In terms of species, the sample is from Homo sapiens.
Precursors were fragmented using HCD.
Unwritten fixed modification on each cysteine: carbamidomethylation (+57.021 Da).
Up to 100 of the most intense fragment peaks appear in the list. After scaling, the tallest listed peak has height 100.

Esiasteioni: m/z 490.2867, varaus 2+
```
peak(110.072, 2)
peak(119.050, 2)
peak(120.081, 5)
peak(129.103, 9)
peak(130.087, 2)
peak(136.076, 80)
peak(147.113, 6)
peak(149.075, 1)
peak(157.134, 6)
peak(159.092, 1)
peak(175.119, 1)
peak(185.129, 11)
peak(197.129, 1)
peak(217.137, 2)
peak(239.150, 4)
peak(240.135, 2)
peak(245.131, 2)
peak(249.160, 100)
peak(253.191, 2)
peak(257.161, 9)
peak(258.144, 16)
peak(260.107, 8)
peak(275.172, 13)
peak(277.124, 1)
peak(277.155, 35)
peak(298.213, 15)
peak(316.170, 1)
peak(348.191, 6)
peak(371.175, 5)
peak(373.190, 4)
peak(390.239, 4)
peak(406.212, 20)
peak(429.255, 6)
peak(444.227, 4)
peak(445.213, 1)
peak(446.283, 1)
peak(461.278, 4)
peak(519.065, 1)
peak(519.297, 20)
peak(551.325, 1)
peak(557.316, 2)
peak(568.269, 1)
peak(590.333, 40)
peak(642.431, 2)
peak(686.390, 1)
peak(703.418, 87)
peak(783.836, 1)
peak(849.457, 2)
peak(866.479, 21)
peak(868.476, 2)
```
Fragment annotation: y1 at 147.113, y2 at 275.172, y3 at 406.212, y4 at 519.297, y5 at 590.333, y6 at 703.418, y7 at 866.479, b2 at 277.155, b3 at 390.239, b4 at 461.278, y1-H2O at 129.103, y1-NH3 at 130.087, y2-H2O at 257.161, y2-NH3 at 258.144, y6-NH3 at 686.390, y7-NH3 at 849.457, a2 at 249.160, int(LA-CO) at 157.134, int(LA) at 185.129, int(LM-CO) at 217.137, int(LM) at 245.131, int(MQ) at 260.107, int(LAL) at 298.213, int(ALM) at 316.170, int(YLA) at 348.191, int(LMQ) at 373.190, int(LALM) at 429.255, int(ALMQ) at 444.227, immonium Y at 136.076
Peptide candidates:
1. LYLALMQK - firm
Mods: none
Precursor error: +1.7 ppm
Backbone bonds with an ion: 7 of 7
Species: Homo sapiens
Observed mass: 978.559 Da
Order taken from the database: none